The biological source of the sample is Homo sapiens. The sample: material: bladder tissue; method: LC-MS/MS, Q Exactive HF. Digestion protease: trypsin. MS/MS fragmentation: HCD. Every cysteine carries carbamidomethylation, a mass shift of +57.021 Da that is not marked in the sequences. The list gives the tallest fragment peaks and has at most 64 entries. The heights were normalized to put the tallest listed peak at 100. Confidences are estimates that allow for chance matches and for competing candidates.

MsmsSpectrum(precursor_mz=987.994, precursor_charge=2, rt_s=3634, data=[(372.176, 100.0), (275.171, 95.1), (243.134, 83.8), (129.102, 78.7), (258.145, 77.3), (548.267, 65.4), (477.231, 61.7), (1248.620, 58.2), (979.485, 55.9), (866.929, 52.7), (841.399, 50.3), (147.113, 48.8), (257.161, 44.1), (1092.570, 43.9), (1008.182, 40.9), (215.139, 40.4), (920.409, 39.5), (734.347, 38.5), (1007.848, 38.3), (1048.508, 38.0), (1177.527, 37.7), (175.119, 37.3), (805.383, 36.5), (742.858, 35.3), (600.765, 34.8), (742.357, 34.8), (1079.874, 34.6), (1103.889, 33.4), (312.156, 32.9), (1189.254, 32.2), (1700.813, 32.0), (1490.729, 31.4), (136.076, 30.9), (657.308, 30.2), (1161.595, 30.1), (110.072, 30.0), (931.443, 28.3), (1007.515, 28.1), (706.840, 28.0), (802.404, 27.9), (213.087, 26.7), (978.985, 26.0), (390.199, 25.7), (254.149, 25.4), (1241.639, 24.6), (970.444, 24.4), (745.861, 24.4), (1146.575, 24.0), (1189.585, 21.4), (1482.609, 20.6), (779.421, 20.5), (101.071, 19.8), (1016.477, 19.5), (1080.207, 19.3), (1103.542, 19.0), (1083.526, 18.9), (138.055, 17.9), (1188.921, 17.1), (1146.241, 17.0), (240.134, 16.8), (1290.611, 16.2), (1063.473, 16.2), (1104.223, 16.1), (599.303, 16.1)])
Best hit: IEELNQSLKDAWASDQK (firm)
Modifications: none | Calculated monoisotopic mass: 1973.9694 Da | Cleavages seen: 16 of 16 | Taxon: Homo sapiens | Precursor neutral mass: 1973.973 Da
Labelled peaks: 147.113 is y1, 275.171 is y2, 390.199 is y3, 477.231 is y4, 548.267 is y5, 734.347 is y6, 805.383 is y7, 920.409 is y8, 1048.508 is y9, 1161.595 is y10, 1248.620 is y11, 1490.729 is y13, 745.861 is y13(2+), 802.404 is y14(2+), 866.929 is y15(2+), 931.443 is y16(2+), 243.134 is b2, 372.176 is b3, 599.303 is b5, 1241.639 is b11, 1700.813 is b15, 129.102 is y1-18, 257.161 is y2-18, 258.145 is y2-17, 215.139 is a2, 978.985 is parent-18(2+), 979.485 is parent-17(2+), 101.071 is imm Q